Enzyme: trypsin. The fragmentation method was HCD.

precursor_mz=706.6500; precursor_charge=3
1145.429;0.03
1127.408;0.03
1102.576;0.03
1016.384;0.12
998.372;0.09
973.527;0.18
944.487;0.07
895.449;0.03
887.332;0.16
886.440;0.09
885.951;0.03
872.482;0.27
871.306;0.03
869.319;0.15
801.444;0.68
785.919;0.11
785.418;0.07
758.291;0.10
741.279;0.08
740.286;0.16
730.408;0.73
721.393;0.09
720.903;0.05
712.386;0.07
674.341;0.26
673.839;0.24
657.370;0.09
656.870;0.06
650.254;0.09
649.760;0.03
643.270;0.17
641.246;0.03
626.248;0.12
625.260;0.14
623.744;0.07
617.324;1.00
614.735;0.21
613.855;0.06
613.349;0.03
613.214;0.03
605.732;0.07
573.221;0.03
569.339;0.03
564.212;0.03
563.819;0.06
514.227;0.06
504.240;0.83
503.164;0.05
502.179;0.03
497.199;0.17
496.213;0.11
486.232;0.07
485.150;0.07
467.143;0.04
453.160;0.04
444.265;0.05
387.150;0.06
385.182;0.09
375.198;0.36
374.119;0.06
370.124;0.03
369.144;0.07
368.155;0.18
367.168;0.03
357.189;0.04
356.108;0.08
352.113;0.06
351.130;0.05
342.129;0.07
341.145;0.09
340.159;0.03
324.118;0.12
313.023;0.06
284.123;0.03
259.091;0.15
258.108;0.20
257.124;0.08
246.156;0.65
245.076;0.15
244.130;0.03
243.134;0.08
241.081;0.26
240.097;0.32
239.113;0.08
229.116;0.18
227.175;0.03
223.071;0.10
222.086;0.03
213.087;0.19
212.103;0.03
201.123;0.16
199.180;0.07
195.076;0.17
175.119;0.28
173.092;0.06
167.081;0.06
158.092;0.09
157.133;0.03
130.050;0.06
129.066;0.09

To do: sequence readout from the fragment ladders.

The precursor, m/z 706.6500 with charge state 3+, has neutral mass 2116.928 Da.

Reading from the C-terminal end, the y series starts at water plus a proton (19.018):
y1 175.119: +156.101 = R
y2 246.156: +71.037 = A
y3 375.198: +129.042 = E
y4 504.240: +129.042 = E
y5 617.324: +113.084 = L/I
y6 730.408: +113.084 = L/I
y7 801.444: +71.036 = A
y8 872.482: +71.038 = A
y9 973.527: +101.045 = T
y10 1102.576: +129.049 = E
Final y -> MH+: 1015.36 = a gap of unknown composition

The b ladder begins at 1.007 (a proton) and is read from the N-terminus:
b2 257.124: +256.117 = a mass that would fit Q + Q
b3 385.182: +128.058 = Q
b4 514.227: +129.045 = E
b5 643.270: +129.043 = E
b6 758.291: +115.021 = D
b7 887.332: +129.041 = E
b8 1016.384: +129.052 = a mass that would fit E
b9 1145.429: +129.045 = E

These steps get as far as {256.117}QEEDE{129.052}ETAALLEEAR, leaving the gaps open. Any L could be I.

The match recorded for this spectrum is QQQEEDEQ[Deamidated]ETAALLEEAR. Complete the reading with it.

256.117 = QQ (calculated 256.117)
129.052 = Q[Deamidated] (calculated 129.043)
Peptide mass: 2116.940 Da (calculated).

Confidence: confident
Peak identities:
158.09: y1-NH3
173.09: int. TA
175.12: y1
199.18: int. LL-CO
227.18: int. LL
239.11: b2-H2O
240.10: b2-NH3
241.08: int. EE-H2O
243.13: int. LE
244.13: int. TAA
245.08: int. ED
246.16: y2
257.12: b2
258.11: int. QE
259.09: int. EE
356.11: int. EED-H2O
357.19: a3
367.17: b3-H2O
368.16: b3-NH3
374.12: int. EED
375.20: y3
385.18: b3
387.15: int. QEE
486.23: y4-H2O
496.21: b4-H2O
497.20: b4-NH3
502.18: int. QEED
503.16: int. EEDE
504.24: y4
514.23: b4
617.32: y5
625.26: b5-H2O
643.27: b5
730.41: y6
740.29: b6-H2O
758.29: b6
801.44: y7
869.32: b7-H2O
872.48: y8
887.33: b7
973.53: y9
998.37: b8-H2O
1016.38: b8
1102.58: y10
1127.41: b9-H2O
1145.43: b9